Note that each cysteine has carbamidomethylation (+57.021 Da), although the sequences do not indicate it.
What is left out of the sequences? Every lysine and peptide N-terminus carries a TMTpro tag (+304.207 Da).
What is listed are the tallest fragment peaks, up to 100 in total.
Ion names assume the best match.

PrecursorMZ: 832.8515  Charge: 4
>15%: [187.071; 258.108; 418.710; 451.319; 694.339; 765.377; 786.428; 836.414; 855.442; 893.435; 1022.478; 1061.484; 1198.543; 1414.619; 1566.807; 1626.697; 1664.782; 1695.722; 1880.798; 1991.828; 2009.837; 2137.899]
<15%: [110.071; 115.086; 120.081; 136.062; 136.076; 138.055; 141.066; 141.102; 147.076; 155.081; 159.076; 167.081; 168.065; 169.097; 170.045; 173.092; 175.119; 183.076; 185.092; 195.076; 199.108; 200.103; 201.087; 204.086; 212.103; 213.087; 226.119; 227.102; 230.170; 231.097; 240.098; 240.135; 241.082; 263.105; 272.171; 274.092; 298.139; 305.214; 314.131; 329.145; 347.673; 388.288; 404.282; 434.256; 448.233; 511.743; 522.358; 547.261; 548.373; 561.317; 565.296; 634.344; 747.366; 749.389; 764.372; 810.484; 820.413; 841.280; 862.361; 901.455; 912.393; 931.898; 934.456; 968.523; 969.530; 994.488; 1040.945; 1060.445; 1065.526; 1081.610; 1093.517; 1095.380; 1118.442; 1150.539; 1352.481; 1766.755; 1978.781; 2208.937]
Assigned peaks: H immonium (110.071), int(GE-CO) (159.076), int(EA-CO) (173.092), y1 (175.119), int(EA-H2O) (183.076), int(PD-CO) (185.092), int(GE) (187.071), int(AAG) (200.103), int(EA) (201.087), int(PD) (213.087), int(PQ) (226.119), int(AGE-H2O) (240.098), int(AGE) (258.108), tag ion (305.214), int(EAAG) (329.145), b1 (434.256), y3 (448.233), y4 (561.317), b2 (565.296), b3 (694.339), b4-H2O (747.366), b4 (765.377), y6 (786.428), b5 (836.414), b6 (893.435), y7 (901.455), y16-H3PO4^2 (912.393), a7 (994.488), b7 (1022.478), y19-H3PO4^2 (1040.945), y8 (1061.484), a8 (1065.526), b8 (1093.517), y20^2 (1118.442), b9 (1150.539), y9 (1198.543), y11 (1414.619), y13 (1626.697), y14-H3PO4 (1695.722), y15-H3PO4 (1766.755), y17-H3PO4 (1880.798), y17 (1978.781), y18-H3PO4 (2009.837), y20-H3PO4 (2137.899), y21-H3PO4 (2208.937)
Likeliest peptide: EMEAAGEAGAEGGAS(ph)PDSEHCDPQLCLR
ID confidence: 0.99
Mods: phosphorylation on S15; Calculated monoisotopic mass: 3327.3804 Da; Matched intensity: 66%; Cleavages seen: 19 of 27; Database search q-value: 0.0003; Order not fixed by the main ion series: A10-E11, G12-S15, P16-D17, S18-E19, P23-Q24, C26-L27

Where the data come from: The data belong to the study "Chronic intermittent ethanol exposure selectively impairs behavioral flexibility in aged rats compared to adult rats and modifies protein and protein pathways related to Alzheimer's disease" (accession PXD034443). Species: Rattus norvegicus. Sample conditions: material: hippocampus; time: young adult (8 weeks old at start); extract: phosphopeptide enrichment; tmt mix: ethanol gavage and water gavage rats; fraction: 3. Protein cleavage by trypsin. Recorded on Q Exactive HF.